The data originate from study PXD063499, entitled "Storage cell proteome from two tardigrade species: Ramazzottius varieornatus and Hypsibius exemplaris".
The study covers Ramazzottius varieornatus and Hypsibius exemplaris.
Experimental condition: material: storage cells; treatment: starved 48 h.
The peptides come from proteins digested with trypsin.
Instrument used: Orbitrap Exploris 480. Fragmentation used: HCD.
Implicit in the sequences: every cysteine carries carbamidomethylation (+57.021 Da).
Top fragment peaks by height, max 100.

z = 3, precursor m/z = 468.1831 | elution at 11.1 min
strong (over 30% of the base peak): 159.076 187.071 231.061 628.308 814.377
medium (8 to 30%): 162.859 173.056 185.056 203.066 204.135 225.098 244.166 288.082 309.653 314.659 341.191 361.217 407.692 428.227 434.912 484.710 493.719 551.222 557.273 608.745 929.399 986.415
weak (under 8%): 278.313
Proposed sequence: GEDDGDGEAESHGK (0.99)
Calculated mass: 1401.5280 Da
Precursor mass error: -0.4 ppm
Share of listed intensity explained: 85%
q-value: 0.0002
Precursor neutral mass: 1401.527 Da
Residues whose order the peaks leave open: G1-E2, G7-E8, G13-K14
Peaks accounted for: 159.076 (a2); 628.308 (y6); 187.071 (b2); 814.377 (y8); 231.061 (int. DD); 428.227 (y4); 341.191 (y3); 551.222 (y11^2+); 203.066 (int. DD-CO); 557.273 (y5); 225.098 (int. SH); 986.415 (y10); 493.719 (y10^2+); 204.135 (y2); 929.399 (y9); 484.710 (y10-H2O^2+); 608.745 (y12^2+); 288.082 (int. DDG); 407.692 (y8^2+); 314.659 (y6^2+); 173.056 (int. DG)